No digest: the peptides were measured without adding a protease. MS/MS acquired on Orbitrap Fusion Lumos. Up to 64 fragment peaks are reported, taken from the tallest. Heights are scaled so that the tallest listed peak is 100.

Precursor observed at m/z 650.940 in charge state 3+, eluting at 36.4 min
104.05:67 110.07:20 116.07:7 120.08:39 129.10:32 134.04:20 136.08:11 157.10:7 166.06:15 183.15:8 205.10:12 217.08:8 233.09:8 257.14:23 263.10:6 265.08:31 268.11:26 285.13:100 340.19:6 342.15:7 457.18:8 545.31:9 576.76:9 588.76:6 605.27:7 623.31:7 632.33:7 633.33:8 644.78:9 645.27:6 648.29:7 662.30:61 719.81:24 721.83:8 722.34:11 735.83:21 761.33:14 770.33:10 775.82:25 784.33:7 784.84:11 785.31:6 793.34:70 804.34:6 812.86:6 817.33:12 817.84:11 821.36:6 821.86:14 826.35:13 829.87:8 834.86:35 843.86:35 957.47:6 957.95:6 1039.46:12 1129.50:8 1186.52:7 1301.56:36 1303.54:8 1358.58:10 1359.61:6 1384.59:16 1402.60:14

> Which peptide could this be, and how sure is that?
FHGDTFSRGFGNFDTMD - 0.99

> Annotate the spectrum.
104.05 M immonium; 110.07 H immonium; 120.08 F immonium; 134.04 y1; 205.10 internal-TM-28; 217.08 internal-DT; 233.09 internal-TM; 257.14 a2; 263.10 internal-FD; 265.08 y2; 285.13 b2; 342.15 b3; 457.18 b4; 576.76 b10^2; 605.27 b11^2; 662.30 b12^2; 735.83 b13^2; 784.33 b14-18^2; 784.84 b14-17^2; 793.34 b14^2; 834.86 b15-18^2; 843.86 b15^2